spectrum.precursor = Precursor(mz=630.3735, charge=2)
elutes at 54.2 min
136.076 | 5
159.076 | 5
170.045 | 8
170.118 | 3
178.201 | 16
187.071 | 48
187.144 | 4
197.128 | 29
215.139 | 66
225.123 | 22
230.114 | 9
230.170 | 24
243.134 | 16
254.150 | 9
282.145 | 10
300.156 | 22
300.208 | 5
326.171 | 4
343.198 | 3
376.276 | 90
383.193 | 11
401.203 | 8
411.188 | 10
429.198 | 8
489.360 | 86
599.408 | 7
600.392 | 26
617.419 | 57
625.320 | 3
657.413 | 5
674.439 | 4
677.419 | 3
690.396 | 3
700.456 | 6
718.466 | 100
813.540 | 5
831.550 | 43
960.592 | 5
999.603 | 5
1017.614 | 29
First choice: EIGELTQLK(+229.16)
How sure: very strong
PTMs: a TMT 6/10/11-plex tag on K9
Chemical formula: C53[13C]4H99N12[15N]O18
Calculated mass: 1258.7336 Da
Intensity explained: 87%
Measured neutral mass: 1258.732 Da
Order taken from the database: E1-I2
Fragment matches: 376.276 y1; 489.360 y2; 617.419 y3; 718.466 y4; 831.550 y5; 960.592 y6; 1017.614 y7; 243.134 b2; 300.156 b3; 429.198 b4; 599.408 y3-H2O; 600.392 y3-NH3; 700.456 y4-H2O; 813.540 y5-H2O; 999.603 y7-H2O; 225.123 b2-H2O; 282.145 b3-H2O; 411.188 b4-H2O; 625.320 b6-H2O; 215.139 a2; 401.203 a4; 159.076 internal GE-CO; 187.071 internal GE; 230.114 internal TQ; 343.198 internal LTQ; 230.170 intact tag

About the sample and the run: Species of origin: Mus musculus. Cleavage enzyme: trypsin. Setup: Orbitrap Fusion Lumos, HCD.